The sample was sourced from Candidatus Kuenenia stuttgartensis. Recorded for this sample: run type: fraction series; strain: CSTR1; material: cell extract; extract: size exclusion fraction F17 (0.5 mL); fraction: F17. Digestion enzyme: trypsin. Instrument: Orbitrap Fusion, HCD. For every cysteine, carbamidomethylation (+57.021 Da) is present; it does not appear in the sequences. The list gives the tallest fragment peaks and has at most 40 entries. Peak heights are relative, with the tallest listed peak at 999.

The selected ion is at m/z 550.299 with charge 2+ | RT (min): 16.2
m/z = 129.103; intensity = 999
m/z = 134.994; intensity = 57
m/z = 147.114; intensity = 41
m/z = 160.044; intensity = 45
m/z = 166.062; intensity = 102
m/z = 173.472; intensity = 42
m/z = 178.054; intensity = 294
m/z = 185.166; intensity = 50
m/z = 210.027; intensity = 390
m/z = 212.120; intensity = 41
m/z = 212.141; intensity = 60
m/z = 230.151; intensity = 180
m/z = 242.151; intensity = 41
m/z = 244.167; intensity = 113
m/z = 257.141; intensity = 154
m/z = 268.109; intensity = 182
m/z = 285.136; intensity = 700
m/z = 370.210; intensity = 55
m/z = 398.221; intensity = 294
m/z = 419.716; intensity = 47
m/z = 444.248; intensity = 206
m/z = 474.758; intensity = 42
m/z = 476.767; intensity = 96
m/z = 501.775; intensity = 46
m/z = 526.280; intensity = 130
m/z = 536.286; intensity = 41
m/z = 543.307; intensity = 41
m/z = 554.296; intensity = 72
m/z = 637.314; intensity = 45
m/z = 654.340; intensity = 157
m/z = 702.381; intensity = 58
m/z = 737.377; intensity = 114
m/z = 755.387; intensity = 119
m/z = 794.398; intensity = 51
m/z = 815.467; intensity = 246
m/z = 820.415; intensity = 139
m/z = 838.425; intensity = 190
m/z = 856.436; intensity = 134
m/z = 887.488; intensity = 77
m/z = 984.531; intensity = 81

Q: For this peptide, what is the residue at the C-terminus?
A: Proline, i.e. P.

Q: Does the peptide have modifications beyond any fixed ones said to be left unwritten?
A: None.

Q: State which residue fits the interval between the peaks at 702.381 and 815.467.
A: The observed gap, 113.086, agrees with the residue mass of leucine or isoleucine (L/I), 113.084.

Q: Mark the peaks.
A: 244.167 = y2 +KP | 702.381 = y6 | 815.467 = y7 +L | 476.767 = y8^2 +H | 285.136 = b2 +FH | 398.221 = b3 +L | 526.280 = b4 +Q | 654.340 = b5 +Q | 755.387 = b6 +T | 856.436 = b7 +T | 984.531 = b8 +K | 637.314 = b5-NH3 | 737.377 = b6-H2O | 838.425 = b7-H2O | 419.716 = b7-H2O^2 | 257.141 = a2 | 212.141 = int. TK-H2O | 230.151 = int. TK | 242.151 = int. LQ | 370.210 = int. LQQ

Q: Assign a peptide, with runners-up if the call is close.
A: FHLQQTTKP
Estimated confidence: 99%

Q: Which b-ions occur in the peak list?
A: b2, b3, b4, b5, b6, b7 and b8.

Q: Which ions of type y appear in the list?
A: y2, y6, y7 and y8.

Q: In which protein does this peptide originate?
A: Similar to NADH oxidase (kustd1906, Q1PZY3, Kuenenia stuttgartiensis), residues 389 to 397 (not unique: other genes encoding it, 2).

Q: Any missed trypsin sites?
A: No missed cleavages.